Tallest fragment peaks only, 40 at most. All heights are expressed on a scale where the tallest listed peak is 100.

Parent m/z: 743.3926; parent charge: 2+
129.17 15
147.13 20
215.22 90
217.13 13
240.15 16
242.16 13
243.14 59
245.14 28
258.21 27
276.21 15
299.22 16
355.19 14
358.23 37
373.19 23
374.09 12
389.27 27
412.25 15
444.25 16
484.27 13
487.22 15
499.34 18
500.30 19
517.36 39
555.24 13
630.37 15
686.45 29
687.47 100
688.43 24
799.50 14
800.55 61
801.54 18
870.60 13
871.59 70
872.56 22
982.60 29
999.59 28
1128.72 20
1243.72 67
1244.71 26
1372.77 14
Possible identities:
* IEDEQALGIQLQ(+0.98)K - confident
Error: -1.1 ppm; Matched intensity: 82%; Bond coverage: 12 of 12; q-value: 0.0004; From protein: Myosin-2 (MYH2, Q9UKX2); Position in protein: 1100-1112; Precursor neutral mass: 1484.771 Da
Ions assigned:
* 129.17 = y1-18
* 147.13 = y1
* 215.22 = a2
* 243.14 = b2
* 258.21 = y2-18
* 276.21 = y2
* 358.23 = b3
* 389.27 = y3
* 487.22 = b4
* 499.34 = y4-18
* 500.30 = y4-17 or y9(2+)
* 517.36 = y4
* 630.37 = y5
* 686.45 = b6
* 687.47 = y6
* 688.43 = y6+i
* 799.50 = b7
* 800.55 = y7
* 801.54 = y7+i
* 871.59 = y8
* 872.56 = y8+i
* 982.60 = y9-17
* 999.59 = y9
* 1128.72 = y10
* 1243.72 = y11
* 1244.71 = y11+i
* 1372.77 = y12

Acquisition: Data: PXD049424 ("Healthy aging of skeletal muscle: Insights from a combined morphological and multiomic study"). The sample derives from Homo sapiens. The sample: material: skeletal muscle biopsy; clinical group: healthy (no neuromuscular disorder); extract: whole tissue protein lysate, tryptic digest. Protease: trypsin. Recorded with HCD fragmentation (instrument: Orbitrap Fusion Lumos). Fragment masses are of low resolution, good to about 0.5 m/z.